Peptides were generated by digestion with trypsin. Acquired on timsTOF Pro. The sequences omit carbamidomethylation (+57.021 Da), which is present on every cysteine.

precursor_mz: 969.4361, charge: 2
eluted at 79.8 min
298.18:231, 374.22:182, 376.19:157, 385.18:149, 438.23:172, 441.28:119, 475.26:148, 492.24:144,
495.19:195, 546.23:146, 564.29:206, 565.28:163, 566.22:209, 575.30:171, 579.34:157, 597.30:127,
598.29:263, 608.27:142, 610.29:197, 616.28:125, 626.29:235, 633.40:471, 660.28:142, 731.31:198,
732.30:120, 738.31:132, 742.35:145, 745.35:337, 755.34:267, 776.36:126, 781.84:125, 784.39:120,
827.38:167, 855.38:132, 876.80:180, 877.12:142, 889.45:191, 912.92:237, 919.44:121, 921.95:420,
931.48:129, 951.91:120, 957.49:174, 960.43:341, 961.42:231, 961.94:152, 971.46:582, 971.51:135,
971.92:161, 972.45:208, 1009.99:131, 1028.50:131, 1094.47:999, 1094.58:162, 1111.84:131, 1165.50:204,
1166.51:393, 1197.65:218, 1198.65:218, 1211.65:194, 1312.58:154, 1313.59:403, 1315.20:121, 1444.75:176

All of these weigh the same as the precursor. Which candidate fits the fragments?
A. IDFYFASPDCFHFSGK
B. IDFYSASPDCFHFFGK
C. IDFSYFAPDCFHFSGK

C - IDFSYFAPDCFHFSGK. Count the b and y ions that match: 6 for A, 5 for B and 10 for C.

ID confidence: 0.99
Assigned peaks: 376.19 b3, 438.23 y4, 575.30 y5, 598.29 a5, 608.27 b5-H2O, 626.29 b5, 738.31 y12++, 755.34 b6-H2O, 781.84 y13++, 855.38 y14++, 960.43 p-H2O++, 1094.47 y9, 1165.50 y10, 1312.58 y11